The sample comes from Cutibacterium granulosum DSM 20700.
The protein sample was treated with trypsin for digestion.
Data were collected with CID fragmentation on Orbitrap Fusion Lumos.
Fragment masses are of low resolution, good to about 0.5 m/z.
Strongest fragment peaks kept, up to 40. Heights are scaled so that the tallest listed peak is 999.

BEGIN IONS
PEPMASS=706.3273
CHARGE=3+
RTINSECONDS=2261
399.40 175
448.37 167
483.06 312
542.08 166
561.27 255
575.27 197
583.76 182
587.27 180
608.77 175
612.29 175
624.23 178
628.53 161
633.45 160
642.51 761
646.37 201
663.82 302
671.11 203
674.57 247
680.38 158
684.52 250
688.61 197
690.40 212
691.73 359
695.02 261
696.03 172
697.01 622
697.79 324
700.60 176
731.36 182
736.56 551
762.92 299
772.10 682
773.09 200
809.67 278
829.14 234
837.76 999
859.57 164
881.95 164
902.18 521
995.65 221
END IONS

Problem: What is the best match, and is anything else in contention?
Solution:
* AGGEEMAAALHDHHELWSR - high

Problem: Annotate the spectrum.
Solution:
448.37: y3
561.27: y4
690.40: y5
483.06: y7++
608.77: y9++
736.56: y12++
772.10: y13++
837.76: y14++
902.18: y15++
663.82: y17+++
575.27: b6
646.37: b7